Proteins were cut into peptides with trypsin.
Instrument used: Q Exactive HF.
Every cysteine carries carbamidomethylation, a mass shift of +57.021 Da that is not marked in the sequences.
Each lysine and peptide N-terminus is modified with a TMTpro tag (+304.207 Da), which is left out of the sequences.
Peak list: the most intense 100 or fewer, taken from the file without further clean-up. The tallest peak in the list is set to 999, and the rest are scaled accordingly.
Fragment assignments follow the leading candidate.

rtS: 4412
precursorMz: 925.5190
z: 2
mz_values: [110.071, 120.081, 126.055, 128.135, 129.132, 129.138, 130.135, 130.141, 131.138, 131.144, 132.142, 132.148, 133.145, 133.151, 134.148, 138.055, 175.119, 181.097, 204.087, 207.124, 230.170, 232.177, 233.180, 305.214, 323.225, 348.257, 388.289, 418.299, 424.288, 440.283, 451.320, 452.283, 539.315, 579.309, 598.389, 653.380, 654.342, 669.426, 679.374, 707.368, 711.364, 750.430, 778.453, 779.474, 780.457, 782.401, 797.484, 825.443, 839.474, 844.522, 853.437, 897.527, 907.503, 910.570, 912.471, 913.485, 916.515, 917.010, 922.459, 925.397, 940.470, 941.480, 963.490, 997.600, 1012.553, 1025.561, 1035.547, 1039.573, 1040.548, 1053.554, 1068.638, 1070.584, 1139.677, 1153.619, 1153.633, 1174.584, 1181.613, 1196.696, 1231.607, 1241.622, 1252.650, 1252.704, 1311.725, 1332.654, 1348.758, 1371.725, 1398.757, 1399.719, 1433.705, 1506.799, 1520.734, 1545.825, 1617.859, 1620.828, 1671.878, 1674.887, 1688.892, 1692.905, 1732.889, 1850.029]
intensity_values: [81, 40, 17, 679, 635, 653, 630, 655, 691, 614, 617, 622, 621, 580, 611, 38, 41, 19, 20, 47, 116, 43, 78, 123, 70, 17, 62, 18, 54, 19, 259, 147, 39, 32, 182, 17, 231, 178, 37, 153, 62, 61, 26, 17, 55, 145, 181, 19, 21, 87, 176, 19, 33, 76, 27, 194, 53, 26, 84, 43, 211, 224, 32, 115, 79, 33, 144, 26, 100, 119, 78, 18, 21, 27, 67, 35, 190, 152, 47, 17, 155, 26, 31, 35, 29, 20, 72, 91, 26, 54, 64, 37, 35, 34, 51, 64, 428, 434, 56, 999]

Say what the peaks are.
y1 +K at 451.320; y2 +F at 598.389; y3 +A at 669.426; y4 +Q at 797.484; y5 +I at 910.570; y6 +S at 997.600; y7 +A at 1068.638; y8 +A at 1139.677; y9 +G at 1196.696; y10 +D at 1311.725; y11 +S at 1398.757; b1 +F at 452.283; b2 +S at 539.315; b3 +D at 654.342; b4 +G at 711.364; b5 +A at 782.401; b6 +A at 853.437; b7 +S at 940.470; b8 +I at 1053.554; b9 +Q at 1181.613; b10 +A at 1252.650; b11 +F at 1399.719; y4-H2O at 779.474; y4-NH3 at 780.457; b7-H2O at 922.459; b8-H2O at 1035.547; a1 at 424.288; a6 at 825.443; a7 at 912.471; a8 at 1025.561; a9 at 1153.619; a11 at 1371.725; parent-H2O++ at 916.515; parent at 1850.029; immonium F at 120.081; cleaved tag at 305.214; tag reporter at 128.135; tag reporter at 129.132; tag reporter at 129.138; tag reporter at 130.135; tag reporter at 130.141; tag reporter at 131.138; tag reporter at 131.144; tag reporter at 132.142; tag reporter at 132.148; tag reporter at 133.145; tag reporter at 133.151; tag reporter at 134.148; parent-H2O++ isotope at 917.010; b7 isotope at 941.480

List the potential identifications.
1) FSDGAASIQAFK (99%)

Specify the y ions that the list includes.
y1, y2, y3, y4, y5, y6, y7, y8, y9, y10 and y11.

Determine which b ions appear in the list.
b1, b2, b3, b4, b5, b6, b7, b8, b9, b10 and b11.